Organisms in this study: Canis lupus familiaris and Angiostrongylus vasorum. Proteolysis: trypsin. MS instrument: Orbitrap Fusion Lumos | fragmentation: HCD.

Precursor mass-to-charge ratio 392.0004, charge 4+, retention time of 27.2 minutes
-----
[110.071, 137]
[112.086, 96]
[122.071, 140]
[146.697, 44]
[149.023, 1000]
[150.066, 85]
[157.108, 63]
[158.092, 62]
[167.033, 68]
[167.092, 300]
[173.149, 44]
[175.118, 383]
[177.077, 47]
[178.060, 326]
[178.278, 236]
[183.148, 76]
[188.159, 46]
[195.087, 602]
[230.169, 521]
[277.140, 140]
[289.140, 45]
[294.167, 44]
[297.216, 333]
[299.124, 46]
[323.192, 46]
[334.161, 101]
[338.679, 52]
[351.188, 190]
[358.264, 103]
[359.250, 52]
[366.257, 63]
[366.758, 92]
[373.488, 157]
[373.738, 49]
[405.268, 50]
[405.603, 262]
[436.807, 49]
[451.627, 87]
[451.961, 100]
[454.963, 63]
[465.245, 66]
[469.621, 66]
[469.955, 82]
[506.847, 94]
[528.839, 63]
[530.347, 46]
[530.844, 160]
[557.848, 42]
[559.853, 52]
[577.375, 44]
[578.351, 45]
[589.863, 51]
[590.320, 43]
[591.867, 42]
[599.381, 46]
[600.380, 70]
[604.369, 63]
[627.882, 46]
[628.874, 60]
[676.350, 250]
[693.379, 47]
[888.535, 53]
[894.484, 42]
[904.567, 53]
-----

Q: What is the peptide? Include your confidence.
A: GHRPLDK(tmt)K(tmt)R
Posterior probability: 85%

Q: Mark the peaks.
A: imm H at 110.071, imm R-NH3 at 112.086, y1-H2O at 157.108, y1-NH3 at 158.092, a2 at 167.092, y1 at 175.118, b2-H2O at 177.077, b2 at 195.087, intact tag at 230.169, y3 3+ at 297.216, a3 at 323.192, b3-NH3 at 334.161, b6 2+ at 338.679, b3 at 351.188, y6 3+ at 405.603, y3-NH3 2+ at 436.807, b6 at 676.350

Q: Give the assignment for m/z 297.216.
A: You are looking at y3 3+ at m/z 297.216, which corresponds to the last 3 residues (KKR), charge 3+.